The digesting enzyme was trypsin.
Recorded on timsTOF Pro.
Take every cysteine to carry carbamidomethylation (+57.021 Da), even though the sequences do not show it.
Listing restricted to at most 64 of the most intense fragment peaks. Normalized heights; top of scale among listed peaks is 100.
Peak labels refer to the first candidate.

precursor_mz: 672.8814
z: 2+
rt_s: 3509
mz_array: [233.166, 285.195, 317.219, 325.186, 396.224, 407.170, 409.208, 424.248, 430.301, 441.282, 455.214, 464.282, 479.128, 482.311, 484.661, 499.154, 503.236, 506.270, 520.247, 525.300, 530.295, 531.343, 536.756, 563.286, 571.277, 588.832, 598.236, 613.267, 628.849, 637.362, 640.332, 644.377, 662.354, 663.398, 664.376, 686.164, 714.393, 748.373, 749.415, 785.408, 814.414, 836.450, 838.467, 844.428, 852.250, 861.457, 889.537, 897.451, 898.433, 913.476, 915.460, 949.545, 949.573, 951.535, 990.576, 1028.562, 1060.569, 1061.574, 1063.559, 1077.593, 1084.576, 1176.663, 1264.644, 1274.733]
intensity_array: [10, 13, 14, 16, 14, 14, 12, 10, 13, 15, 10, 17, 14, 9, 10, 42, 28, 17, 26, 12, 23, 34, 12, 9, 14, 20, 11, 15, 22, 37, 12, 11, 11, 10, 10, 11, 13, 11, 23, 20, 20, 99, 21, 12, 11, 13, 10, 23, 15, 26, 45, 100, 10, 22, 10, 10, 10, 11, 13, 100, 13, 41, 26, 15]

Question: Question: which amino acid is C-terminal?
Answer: Lysine (K).

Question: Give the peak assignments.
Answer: y3 317.219, y4 430.301, y5 531.343, y7 749.415, y8 836.450, y9 949.545, y10 1077.593, y11 1176.663, y11^2 588.832, y12^2 637.362, b4 396.224, b8 814.414, b9 915.460, b10 1028.562, y6-H2O 644.377, y10-NH3 1060.569, y10-H2O^2 530.295, y12-NH3^2 628.849, b9-H2O 897.451, b9-NH3 898.433, precursor-NH3^2 664.376, int(PVQ) 325.186, int(PVQLS) 525.300, y10-NH3 isotope 1061.574

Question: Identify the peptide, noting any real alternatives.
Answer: APVQLSSMTIVAK [99%]

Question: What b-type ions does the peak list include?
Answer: b4, b8, b9 and b10.

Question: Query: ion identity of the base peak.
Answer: You are looking at y9 at m/z 949.545, which corresponds to the last 9 residues (LSSMTIVAK), charge 1+.

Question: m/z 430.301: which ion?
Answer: That's y4 at m/z 430.301, in other words the last 4 residues (IVAK), charge 1+.

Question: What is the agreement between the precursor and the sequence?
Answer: From the calculated m/z, 672.8814, an error of 0.0 ppm follows.